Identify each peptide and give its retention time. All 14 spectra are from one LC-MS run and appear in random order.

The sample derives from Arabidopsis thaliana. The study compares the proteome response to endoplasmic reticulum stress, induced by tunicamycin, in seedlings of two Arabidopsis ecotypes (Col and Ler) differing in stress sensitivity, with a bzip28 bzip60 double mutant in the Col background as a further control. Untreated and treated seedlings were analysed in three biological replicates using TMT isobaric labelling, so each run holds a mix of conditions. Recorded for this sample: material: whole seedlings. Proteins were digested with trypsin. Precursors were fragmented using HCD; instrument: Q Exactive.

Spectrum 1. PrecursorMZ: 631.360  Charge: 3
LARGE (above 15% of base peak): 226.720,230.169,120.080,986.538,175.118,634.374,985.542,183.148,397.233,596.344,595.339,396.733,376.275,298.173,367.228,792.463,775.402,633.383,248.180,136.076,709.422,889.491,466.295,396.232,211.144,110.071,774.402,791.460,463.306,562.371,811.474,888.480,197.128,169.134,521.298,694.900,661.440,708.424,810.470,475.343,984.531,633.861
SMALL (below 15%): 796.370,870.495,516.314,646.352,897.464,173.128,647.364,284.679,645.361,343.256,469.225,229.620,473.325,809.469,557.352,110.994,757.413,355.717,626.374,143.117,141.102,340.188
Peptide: (+229.16)-HVELTVPLEELIDR (0.99)
Ion assignments: 230.169 tag ion, 175.118 y1, 595.339 b3, 298.173 b3(2+), 367.228 b1, 466.295 b2, 396.232 b5-18(2+), 110.071 Imm-H, 774.402 y6, 791.460 b5-18, 708.424 b4, 984.531 y8, 516.314 y4, 645.361 y5, 469.225 internal PLEE, 809.469 b5, 340.188 internal PLE
Elution time: 40.8 minutes

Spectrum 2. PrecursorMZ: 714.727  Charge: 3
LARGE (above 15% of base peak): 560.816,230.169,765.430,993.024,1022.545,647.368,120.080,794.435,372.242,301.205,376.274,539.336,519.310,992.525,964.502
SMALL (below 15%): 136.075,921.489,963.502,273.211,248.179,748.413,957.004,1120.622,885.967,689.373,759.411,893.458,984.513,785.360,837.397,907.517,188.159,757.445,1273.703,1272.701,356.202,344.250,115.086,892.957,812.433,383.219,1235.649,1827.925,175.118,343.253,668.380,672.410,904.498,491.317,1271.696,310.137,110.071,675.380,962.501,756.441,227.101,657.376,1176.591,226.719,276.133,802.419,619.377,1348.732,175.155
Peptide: (+229.16)-AAFQFIDAGARPEYK(+229.16) (0.99)
Ion assignments: 560.816 y8(2+), 230.169 tag ion, 765.430 y4, 1022.545 b7, 647.368 b4, 120.080 Imm-F, 794.435 b5, 372.242 b2, 301.205 b1, 376.274 y1, 539.336 y2, 519.310 b3, 136.075 Imm-Y, 921.489 y14(2+), 273.211 a1, 1120.622 y8, 885.967 y13(2+), 689.373 b11(2+), 907.517 b6, 356.202 internal AGAR, 344.250 a2, 812.433 y12(2+), 383.219 y4(2+), 1235.649 y9, 668.380 y3, 904.498 y5-17, 491.317 a3, 227.101 internal PE, 276.133 internal FQ, 802.419 b13(2+), 619.377 a4, 1348.732 y10
Elution time: 30.3 minutes

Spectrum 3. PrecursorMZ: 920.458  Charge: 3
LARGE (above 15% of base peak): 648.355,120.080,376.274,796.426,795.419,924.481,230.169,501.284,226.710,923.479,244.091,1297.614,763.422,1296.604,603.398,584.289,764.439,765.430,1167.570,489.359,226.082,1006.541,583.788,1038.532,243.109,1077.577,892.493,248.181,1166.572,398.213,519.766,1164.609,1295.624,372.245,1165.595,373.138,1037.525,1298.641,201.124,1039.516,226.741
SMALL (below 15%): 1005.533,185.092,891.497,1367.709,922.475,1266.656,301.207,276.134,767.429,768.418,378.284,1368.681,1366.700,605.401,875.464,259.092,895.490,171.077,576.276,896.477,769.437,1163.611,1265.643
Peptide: (+229.16)-AAEFFQNEEVTTSANQC(+57.02)NLK(+229.16) (0.99)
Ion assignments: 648.355 b4, 120.080 Imm-F, 376.274 y1, 795.419 b5, 230.169 tag ion, 501.284 b3, 923.479 b6, 763.422 y4, 603.398 y3, 764.439 y4 iso1, 765.430 y4 iso2, 489.359 y2, 1166.572 b8, 1295.624 b9, 372.245 b2, 373.138 internal NEE, 1037.525 b7, 1005.533 y6, 891.497 y5, 301.207 b1, 767.429 a5, 895.490 a6, 1163.611 y8
Elution time: 29.7 minutes

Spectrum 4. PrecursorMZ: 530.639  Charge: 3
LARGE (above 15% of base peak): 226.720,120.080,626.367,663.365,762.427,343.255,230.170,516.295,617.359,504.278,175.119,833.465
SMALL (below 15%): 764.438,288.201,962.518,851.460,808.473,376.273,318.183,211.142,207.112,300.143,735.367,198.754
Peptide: (+229.16)-LPADISFLSELR (0.99)
Ion assignments: 120.080 Imm-F, 626.367 b4, 343.255 b1, 230.170 tag ion, 617.359 y5, 504.278 y4, 175.119 y1, 833.465 y7-18, 764.438 y6, 288.201 y2, 851.460 y7, 808.473 b6-18
Elution time: 48.1 minutes

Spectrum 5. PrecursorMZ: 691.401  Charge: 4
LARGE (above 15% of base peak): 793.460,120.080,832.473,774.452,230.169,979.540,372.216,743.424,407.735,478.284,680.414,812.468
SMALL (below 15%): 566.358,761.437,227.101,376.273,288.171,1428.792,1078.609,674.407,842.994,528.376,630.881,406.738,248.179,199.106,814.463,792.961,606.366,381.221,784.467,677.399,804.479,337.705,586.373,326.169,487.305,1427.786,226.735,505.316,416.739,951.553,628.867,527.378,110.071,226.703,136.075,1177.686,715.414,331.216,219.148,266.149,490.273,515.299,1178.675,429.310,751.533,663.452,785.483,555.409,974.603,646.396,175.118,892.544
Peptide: (+229.16)-TFPVSAFVVPEVEK(+229.16)PATEK(+229.16) (0.99)
Ion assignments: 793.460 y10(2+), 120.080 Imm-F, 832.473 b6, 774.452 y5, 230.169 tag ion, 979.540 b7, 743.424 b5-18, 478.284 b2, 680.414 y8(2+), 812.468 internal PEVEK(+229.16), 566.358 y6(2+), 761.437 b5, 227.101 internal PE, 376.273 y1, 1078.609 b8, 674.407 b4, 842.994 y11(2+), 630.881 y7(2+), 199.106 internal PE-28, 814.463 b6-18, 606.366 y3, 677.399 y4, 804.479 a6, 586.373 internal VEK(+229.16), 326.169 internal VPE, 487.305 y2-18, 505.316 y2, 951.553 a7, 1177.686 b9, 715.414 internal EVEK(+229.16), 331.216 b1, 1178.675 b9 iso1
Elution time: 41.0 minutes

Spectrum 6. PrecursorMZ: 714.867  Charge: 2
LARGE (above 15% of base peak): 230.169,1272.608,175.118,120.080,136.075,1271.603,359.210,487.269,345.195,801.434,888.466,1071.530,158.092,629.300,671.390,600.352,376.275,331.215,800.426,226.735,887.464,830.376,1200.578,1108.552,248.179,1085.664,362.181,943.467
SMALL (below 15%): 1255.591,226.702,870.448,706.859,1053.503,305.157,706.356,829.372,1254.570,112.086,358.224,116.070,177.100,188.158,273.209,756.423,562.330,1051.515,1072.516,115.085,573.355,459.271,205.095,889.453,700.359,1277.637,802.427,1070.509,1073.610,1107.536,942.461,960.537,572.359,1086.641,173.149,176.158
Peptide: (+229.16)-EQLAESYGFR (0.99)
Ion assignments: 230.169 tag ion, 175.118 y1, 120.080 Imm-F, 136.075 Imm-Y, 359.210 b1, 487.269 b2, 158.092 y1-17, 629.300 y5, 671.390 b4, 600.352 b3, 331.215 a1, 800.426 b5, 887.464 b6, 362.181 y3-17, 706.859 precursor-17(2+) iso1, 1053.503 y9-17, 305.157 y2-17, 706.356 precursor-17(2+), 829.372 y7, 112.086 Imm-R-17, 177.100 internal GF-28, 459.271 a2, 205.095 internal GF, 1070.509 y9, 1107.536 b8, 942.461 y8, 572.359 a3
Elution time: 19.6 minutes

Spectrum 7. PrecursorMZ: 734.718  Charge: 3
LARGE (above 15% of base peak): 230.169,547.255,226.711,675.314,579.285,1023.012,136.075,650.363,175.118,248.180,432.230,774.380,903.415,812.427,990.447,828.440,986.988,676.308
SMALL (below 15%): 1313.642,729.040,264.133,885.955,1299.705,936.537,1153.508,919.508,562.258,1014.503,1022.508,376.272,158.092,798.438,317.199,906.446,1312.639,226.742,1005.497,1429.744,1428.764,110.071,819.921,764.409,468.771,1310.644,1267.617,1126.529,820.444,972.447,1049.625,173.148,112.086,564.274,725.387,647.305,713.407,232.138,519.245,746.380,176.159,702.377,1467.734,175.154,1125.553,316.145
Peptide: (+229.16)-SDDQVESYIK(+229.16)PSYGR (0.99)
Ion assignments: 230.169 tag ion, 547.255 b3, 675.314 b4, 579.285 y5, 136.075 Imm-Y, 650.363 y9(2+), 175.118 y1, 432.230 b2, 774.380 b5, 903.415 b6, 812.427 b10(2+), 990.447 b7, 828.440 y12(2+), 676.308 b4 iso1, 729.040 precursor-17(3+), 885.955 y13(2+), 1299.705 y9, 936.537 y6, 1153.508 b8, 919.508 y6-17, 562.258 y5-17, 1014.503 b14(2+), 158.092 y1-17, 317.199 b1, 1005.497 b14-18(2+), 1429.744 y10 iso1, 1428.764 y10, 819.921 y12-17(2+), 764.409 y11(2+), 468.771 y6(2+), 972.447 b7-18, 1049.625 y7, 112.086 Imm-R-17, 647.305 a4, 232.138 y2, 519.245 a3, 746.380 a5, 316.145 internal VES
Elution time: 19.0 minutes

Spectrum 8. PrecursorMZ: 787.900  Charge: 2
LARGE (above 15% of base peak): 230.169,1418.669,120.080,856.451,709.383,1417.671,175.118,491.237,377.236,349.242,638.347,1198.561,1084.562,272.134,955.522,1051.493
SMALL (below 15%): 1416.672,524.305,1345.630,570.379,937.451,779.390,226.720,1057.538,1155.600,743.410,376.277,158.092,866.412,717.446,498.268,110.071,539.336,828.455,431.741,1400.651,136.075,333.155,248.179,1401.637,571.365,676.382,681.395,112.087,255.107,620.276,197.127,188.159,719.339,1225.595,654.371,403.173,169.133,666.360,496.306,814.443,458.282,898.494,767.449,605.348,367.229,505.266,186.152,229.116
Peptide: (+229.16)-FFNAFVEAMNR (0.99)
Ion assignments: 230.169 tag ion, 120.080 Imm-F, 856.451 b5, 709.383 b4, 175.118 y1, 491.237 y4, 377.236 b1, 349.242 a1, 638.347 b3, 1198.561 y10, 1084.562 b7, 272.134 y2-17, 955.522 b6, 1051.493 y9, 524.305 b2, 937.451 y8, 779.390 precursor-17(2+), 1155.600 b8, 158.092 y1-17, 866.412 y7, 828.455 a5, 333.155 internal FNA, 681.395 a4, 112.087 Imm-R-17, 620.276 y5, 719.339 y6, 403.173 y3-17, 496.306 a2, 229.116 internal VE
Elution time: 45.2 minutes

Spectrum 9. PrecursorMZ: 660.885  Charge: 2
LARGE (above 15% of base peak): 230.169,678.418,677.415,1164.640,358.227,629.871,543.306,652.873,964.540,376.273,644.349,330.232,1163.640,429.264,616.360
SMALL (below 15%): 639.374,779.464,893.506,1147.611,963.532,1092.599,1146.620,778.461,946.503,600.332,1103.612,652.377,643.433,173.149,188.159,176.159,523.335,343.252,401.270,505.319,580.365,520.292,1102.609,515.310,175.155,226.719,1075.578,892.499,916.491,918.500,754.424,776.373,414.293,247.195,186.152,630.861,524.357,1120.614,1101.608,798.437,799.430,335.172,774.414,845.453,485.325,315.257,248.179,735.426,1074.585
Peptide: (+229.16)-QANTPGFK(+229.16) (0.99)
Ion assignments: 230.169 tag ion, 677.415 y4, 358.227 b1, 543.306 b3, 376.273 y1, 644.349 b4, 330.232 a1, 429.264 b2, 616.360 a4, 963.532 y7, 778.461 y5, 946.503 y7-17, 652.377 precursor-17(2+), 523.335 y2, 401.270 a2, 580.365 y3, 515.310 a3, 892.499 y6, 798.437 b6, 799.430 b6 iso1
Elution time: 12.0 minutes

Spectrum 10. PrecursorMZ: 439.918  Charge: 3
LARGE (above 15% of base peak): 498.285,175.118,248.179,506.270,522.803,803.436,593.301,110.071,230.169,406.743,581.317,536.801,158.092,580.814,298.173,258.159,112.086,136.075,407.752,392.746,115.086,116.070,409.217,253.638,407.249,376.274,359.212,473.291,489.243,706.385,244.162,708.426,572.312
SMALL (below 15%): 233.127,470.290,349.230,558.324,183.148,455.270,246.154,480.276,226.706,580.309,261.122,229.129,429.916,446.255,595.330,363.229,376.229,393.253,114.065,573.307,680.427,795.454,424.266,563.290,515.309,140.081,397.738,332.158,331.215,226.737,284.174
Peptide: (+229.16)-ERPLSPYAR (0.99)
Ion assignments: 498.285 b2-17, 175.118 y1, 506.270 y4, 803.436 y7, 593.301 y5, 230.169 tag ion, 406.743 b5(2+), 536.801 b7(2+), 158.092 y1-17, 298.173 b3-17(2+), 258.159 b2(2+), 112.086 Imm-R-17, 136.075 Imm-Y, 409.217 y3, 253.638 y4(2+), 407.249 b5(2+) iso1, 359.212 b1, 489.243 y4-17, 706.385 y6, 708.426 b4-17, 572.312 b8(2+), 233.127 internal PY-28, 455.270 b6(2+), 246.154 y2, 480.276 y8(2+), 261.122 internal PY, 229.129 y2-17, 363.229 b4(2+), 795.454 b5-17, 515.309 b2, 397.738 b5-18(2+), 332.158 internal PYA, 331.215 a1
Elution time: 8.2 minutes

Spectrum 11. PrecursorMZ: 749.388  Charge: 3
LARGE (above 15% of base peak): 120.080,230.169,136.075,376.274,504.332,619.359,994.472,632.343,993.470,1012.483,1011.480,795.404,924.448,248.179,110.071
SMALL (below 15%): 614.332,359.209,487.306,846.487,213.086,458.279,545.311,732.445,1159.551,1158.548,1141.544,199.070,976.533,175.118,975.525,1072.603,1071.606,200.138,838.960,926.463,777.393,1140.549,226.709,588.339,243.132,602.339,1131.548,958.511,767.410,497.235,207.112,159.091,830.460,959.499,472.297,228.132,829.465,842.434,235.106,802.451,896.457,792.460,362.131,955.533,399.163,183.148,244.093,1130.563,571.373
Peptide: (+229.16)-EVSSYESFLENLDQK(+229.16) (0.99)
Ion assignments: 120.080 Imm-F, 230.169 tag ion, 136.075 Imm-Y, 376.274 y1, 504.332 y2, 619.359 y3, 994.472 b7-18 iso1, 632.343 b4, 993.470 b7-18, 1012.483 b7 iso1, 1011.480 b7, 795.404 b5, 924.448 b6, 614.332 b4-18, 359.209 b1, 487.306 y2-17, 846.487 y5, 458.279 b2, 545.311 b3, 732.445 y4, 1159.551 b8 iso1, 1158.548 b8, 976.533 y6 iso1, 975.525 y6, 200.138 internal NL-28, 777.393 b5-18, 243.132 internal LE, 767.410 a5, 207.112 internal SF-28, 228.132 internal NL, 829.465 y5-17, 235.106 internal SF, 896.457 a6, 244.093 internal EN, 1130.563 a8
Elution time: 41.1 minutes

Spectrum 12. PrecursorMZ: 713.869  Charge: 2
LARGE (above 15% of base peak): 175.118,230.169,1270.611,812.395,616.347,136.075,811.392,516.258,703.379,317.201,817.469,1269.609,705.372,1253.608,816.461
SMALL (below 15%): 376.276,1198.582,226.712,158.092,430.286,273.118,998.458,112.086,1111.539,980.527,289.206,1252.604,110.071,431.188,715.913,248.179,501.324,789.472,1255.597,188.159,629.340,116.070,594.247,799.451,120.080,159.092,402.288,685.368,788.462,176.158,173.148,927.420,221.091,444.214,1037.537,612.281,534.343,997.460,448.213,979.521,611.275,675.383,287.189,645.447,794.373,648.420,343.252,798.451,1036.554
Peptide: (+229.16)-SLADSLYGTDR (0.99)
Ion assignments: 175.118 y1, 230.169 tag ion, 616.347 b4, 136.075 Imm-Y, 811.392 y7, 703.379 b5, 317.201 b1, 816.461 b6, 158.092 y1-17, 430.286 b2, 273.118 y2-17, 112.086 Imm-R-17, 289.206 a1, 1252.604 b10, 431.188 y4-17, 501.324 b3, 594.247 y5-17, 402.288 a2, 685.368 b5-18, 788.462 a6, 221.091 internal YG, 997.460 y9, 448.213 y4, 979.521 b7, 611.275 y5, 675.383 a5, 794.373 y7-17, 798.451 b6-18, 1036.554 b8
Elution time: 19.8 minutes

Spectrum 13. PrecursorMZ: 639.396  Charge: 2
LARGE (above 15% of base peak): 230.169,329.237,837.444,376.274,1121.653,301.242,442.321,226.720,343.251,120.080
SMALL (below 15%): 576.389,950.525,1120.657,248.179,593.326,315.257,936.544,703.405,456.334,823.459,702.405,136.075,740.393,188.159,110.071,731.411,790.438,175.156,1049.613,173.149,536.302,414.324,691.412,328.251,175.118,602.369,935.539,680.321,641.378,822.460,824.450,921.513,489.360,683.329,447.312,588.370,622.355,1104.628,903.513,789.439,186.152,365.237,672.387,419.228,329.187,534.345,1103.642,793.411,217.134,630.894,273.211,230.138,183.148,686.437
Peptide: (+229.16)-IIMDSIK(+229.16) (0.99)
Ion assignments: 230.169 tag ion, 376.274 y1, 343.251 b1, 576.389 y3, 315.257 a1, 456.334 b2, 702.405 b4, 691.412 y4, 935.539 y6, 822.460 y5, 489.360 y2, 789.439 b5, 630.894 precursor-17(2+)
Elution time: 30.5 minutes

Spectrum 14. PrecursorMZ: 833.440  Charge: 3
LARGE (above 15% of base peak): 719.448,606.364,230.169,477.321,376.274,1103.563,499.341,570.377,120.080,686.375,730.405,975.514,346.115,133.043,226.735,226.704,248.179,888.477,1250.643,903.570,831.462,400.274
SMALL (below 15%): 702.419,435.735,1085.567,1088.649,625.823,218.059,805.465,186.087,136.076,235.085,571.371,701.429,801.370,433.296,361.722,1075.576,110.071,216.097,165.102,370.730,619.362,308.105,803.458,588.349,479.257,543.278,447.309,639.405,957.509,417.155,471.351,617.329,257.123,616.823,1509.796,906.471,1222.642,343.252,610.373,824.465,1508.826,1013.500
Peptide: (+229.16)-GLVAC(+57.02)TGSQFC(+57.02)GQAIIETK(+229.16) (0.99)
Ion assignments: 719.448 y4, 606.364 y3, 230.169 tag ion, 477.321 y2, 376.274 y1, 1103.563 b9, 499.341 b3, 570.377 b4, 120.080 Imm-F, 730.405 b5, 975.514 b8, 346.115 internal C(+57.02)GQ, 133.043 Imm-C(cam), 888.477 b7, 1250.643 b10, 903.570 y6, 831.462 b6, 400.274 b2, 702.419 y4-17, 1085.567 b9-18, 1088.649 y8, 218.059 internal C(+57.02)G, 186.087 internal GQ, 571.371 b4 iso1, 701.429 y4-18, 1075.576 a9, 216.097 internal SQ, 308.105 internal FC(+57.02), 803.458 a6, 588.349 y3-18, 957.509 b8-18, 417.155 internal C(+57.02)GQA, 471.351 a3, 257.123 internal GQA, 1222.642 a10
Elution time: 32.7 minutes